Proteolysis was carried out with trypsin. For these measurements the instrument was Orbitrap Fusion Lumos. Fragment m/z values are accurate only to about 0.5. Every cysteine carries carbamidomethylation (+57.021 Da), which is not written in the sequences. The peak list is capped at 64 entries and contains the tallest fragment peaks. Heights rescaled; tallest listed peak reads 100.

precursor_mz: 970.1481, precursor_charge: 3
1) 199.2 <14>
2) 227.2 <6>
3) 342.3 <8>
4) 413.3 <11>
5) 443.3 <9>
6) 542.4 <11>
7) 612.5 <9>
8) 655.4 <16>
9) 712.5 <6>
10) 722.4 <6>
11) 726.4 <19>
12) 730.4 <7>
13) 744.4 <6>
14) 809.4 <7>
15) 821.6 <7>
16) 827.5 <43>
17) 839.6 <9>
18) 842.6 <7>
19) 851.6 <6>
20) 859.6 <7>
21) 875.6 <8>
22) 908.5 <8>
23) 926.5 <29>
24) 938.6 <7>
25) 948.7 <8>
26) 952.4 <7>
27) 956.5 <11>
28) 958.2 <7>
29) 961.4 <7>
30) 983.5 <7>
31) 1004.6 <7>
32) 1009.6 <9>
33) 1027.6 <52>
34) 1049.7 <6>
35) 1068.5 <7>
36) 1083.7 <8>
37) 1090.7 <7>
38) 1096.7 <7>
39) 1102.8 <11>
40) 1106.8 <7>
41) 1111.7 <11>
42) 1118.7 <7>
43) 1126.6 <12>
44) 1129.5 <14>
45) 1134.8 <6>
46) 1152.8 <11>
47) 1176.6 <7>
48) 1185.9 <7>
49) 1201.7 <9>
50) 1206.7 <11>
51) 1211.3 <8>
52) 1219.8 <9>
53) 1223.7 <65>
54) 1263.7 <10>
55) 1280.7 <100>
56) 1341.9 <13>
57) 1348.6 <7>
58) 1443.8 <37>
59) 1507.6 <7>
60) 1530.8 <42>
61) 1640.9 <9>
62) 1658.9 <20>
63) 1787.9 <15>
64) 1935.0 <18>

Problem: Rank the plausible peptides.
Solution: {"LLDESESTVFEQSYGPVTVTALEHTR": "firm"}

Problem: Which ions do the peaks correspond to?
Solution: a2 199.2, b2 227.2, b3 342.3, y3 413.3, a4 443.3, y4 542.4, y11++ 612.5, y5 655.4, y19+++ 712.5, y13++ 722.4, y6 726.4, y7-H2O 809.4, y7 827.5, y8-H2O 908.5, y8 926.5, b9-H2O 956.5, y9-H2O 1009.6, y9 1027.6, y20-H2O++ 1102.8, y20++ 1111.7, b21-H2O++ 1118.7, y10 1126.6, y11-NH3 1206.7, y22++ 1219.8, y11 1223.7, y12-NH3 1263.7, y12 1280.7, y24++ 1341.9, y13 1443.8, y14 1530.8, y15-H2O 1640.9, y15 1658.9, y16 1787.9, y17 1935.0

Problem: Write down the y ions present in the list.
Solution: y3, y4, y5, y6, y7, y8, y9, y10, y11, y12, y13, y14, y15, y16, y17, y19, y20, y22 and y24.

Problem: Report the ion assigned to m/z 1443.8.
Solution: The peak at m/z 1443.8 comes from y13, that is, the last 13 residues (YGPVTVTALEHTR), charge 1+.